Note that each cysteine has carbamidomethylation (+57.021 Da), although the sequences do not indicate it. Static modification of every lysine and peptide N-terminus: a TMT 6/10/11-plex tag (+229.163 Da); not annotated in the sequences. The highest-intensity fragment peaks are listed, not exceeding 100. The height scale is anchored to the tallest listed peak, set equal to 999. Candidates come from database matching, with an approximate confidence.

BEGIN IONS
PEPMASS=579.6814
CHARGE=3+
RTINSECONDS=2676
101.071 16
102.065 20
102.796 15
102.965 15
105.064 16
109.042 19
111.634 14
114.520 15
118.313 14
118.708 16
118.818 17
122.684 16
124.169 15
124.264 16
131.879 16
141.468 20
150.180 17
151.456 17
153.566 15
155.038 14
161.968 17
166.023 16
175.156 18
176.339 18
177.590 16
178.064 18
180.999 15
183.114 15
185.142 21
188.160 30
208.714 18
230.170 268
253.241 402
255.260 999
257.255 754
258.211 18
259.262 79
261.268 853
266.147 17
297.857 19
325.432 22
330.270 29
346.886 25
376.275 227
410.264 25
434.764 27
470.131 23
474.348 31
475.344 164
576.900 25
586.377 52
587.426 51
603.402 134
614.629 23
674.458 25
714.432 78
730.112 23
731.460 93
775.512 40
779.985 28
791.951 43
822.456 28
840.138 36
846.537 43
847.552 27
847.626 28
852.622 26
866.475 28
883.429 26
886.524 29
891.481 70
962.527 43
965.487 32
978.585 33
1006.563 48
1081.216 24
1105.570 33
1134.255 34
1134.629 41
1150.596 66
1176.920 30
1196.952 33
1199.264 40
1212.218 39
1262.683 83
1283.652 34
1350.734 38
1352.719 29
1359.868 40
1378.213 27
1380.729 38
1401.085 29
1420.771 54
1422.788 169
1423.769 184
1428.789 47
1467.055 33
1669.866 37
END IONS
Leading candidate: KSTACQQVK
Estimated probability: 99%
Modifications: only the fixed ones
Elemental formula: C66[13C]12H136N17[15N]3O21S
Calculated mass: 1736.0223 Da
Mass error: +0.0 ppm
Share of listed intensity explained: 23%
Source protein: Apextrin C-terminal domain-containing protein (MGAL_10B090758, A0A8B6ER85)
Position in protein: 174-182
Organism: Mytilus galloprovincialis
Peak assignments: y1 (376.275); y2 (475.344); y3 (603.402); y4 (731.460); y5 (891.481); y6 (962.527); y8 (1150.596); b1 (587.426); b2 (674.458); b3 (775.512); b4 (846.537); b5 (1006.563); b6 (1134.629); b7 (1262.683); y3-NH3 (586.377); y4-NH3 (714.432); Imm-Q (101.071); whole tag (230.170)

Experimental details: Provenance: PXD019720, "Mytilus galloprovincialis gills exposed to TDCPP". The biological source of the sample is Mytilus galloprovincialis. Recorded for this sample: run type: fraction series; material: gills; mixed conditions: control, solvent control (acetone) and TDCPP 10 µg/L at 7 and 28 days; extract: high pH reversed-phase peptide fraction; fraction: fraction 7. The digesting enzyme was trypsin. Which instrument? LTQ Orbitrap Elite.